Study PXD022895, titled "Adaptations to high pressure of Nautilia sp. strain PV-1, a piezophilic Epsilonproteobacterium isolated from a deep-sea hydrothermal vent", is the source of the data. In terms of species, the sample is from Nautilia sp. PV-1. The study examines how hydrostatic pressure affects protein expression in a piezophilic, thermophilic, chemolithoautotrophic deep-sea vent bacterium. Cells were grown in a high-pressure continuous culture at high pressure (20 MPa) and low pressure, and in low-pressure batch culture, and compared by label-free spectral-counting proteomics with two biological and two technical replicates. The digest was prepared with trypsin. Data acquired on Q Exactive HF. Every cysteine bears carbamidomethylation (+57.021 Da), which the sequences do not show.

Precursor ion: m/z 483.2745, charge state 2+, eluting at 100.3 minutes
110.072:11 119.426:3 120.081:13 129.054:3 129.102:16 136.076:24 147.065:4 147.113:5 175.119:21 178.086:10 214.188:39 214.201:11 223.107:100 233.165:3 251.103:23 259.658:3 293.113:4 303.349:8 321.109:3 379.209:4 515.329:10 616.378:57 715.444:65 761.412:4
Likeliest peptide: SYVTNLLR (strong)
PTMs: none; Monoisotopic mass: 964.5342 Da; Precursor mass error: +0.3 ppm; Protein: Stage 0 sporulation protein j (NAMH_0316, B9L7Y1); Residues: 155-162; Precursor neutral mass: 964.534 Da
Explained peaks: Y immonium (136.08) | y1 (175.12) | a2 (223.11) | b2 (251.10) | y4 (515.33) | y5 (616.38) | y6 (715.44)